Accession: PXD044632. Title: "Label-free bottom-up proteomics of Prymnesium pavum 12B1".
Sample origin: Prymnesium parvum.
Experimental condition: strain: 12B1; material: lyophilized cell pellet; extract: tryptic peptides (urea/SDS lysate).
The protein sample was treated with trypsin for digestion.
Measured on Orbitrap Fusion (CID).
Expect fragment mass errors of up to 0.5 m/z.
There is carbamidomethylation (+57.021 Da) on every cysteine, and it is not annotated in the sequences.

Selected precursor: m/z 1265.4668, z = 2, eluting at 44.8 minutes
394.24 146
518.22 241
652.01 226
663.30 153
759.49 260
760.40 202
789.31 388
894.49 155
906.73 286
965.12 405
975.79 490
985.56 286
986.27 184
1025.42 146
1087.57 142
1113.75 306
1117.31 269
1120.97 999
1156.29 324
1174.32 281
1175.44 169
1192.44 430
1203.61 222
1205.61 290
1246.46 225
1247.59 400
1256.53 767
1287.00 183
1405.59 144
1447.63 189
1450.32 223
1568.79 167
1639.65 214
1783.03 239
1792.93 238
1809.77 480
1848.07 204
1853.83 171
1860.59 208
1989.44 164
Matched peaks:
394.24	y3 +SCK
789.31	y6 +HEE
1192.44	y9 +CQD
1639.65	y13
1809.77	y15 +GL
985.56	y16^2 +C
1120.97	y19^2 +PSS
1860.59	b16-H2O
1256.53	prec-H2O^2
Match: ECPSSCGLCSTVCQDHEESCK
Confidence: strong, 90%
PTMs: only the fixed ones
Calculated monoisotopic mass: 2528.9335 Da
Precursor mass error: -5.7 ppm
Bonds covered: 7 of 20
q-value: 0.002
From protein: ShKT domain-containing protein (AB1Y20_021175, A0AB34JKS4)
Protein's organism: Prymnesium parvum
Residues whose order the peaks leave open: E1-C2, P3-S5, G7-L8, C9-V12, C13-D15, H16-E18, S19-K21